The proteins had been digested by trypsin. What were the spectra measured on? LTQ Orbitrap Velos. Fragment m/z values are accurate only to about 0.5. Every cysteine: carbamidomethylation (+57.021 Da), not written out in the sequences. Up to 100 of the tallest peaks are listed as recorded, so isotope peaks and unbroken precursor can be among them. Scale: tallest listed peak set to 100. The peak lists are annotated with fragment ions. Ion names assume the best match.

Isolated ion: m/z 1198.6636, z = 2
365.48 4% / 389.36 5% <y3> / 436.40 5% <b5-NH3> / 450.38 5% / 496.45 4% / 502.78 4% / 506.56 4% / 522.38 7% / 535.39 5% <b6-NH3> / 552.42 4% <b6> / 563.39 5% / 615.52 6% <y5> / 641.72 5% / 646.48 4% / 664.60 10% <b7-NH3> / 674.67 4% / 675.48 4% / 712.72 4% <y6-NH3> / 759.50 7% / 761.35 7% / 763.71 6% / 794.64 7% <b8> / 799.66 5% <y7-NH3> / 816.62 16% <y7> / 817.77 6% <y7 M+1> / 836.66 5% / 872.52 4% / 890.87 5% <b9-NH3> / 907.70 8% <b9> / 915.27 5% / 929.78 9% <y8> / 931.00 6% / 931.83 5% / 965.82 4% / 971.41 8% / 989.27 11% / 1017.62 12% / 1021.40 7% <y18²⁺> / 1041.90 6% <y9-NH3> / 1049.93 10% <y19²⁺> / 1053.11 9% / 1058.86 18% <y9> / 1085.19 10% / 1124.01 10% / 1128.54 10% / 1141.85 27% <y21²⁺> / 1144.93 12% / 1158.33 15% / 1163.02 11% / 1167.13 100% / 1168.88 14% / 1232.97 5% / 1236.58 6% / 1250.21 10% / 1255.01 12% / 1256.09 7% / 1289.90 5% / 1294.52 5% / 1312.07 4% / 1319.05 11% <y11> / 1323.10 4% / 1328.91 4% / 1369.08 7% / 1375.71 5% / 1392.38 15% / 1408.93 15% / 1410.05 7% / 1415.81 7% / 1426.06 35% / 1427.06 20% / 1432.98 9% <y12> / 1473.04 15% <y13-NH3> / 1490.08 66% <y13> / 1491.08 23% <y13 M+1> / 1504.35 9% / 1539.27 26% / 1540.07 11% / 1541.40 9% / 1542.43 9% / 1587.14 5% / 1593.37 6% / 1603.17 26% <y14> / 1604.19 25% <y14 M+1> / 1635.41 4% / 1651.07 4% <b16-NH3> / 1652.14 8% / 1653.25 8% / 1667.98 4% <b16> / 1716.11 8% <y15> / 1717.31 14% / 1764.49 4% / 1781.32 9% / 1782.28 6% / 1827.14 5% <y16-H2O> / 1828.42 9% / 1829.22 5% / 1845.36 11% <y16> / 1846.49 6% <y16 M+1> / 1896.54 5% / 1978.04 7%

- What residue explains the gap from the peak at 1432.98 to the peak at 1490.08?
  The gap comes to 57.10. The residue that fits is glycine (G), residue mass 57.02.

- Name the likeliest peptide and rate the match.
  NLAGPVEIIGNIM[Oxidation]EISNLLNKK
Assignment confidence: confident, 99%

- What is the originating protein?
  SH3 and PX domain-containing protein 2A (SH3PXD2A, Q5TCZ1), residues 333 to 354.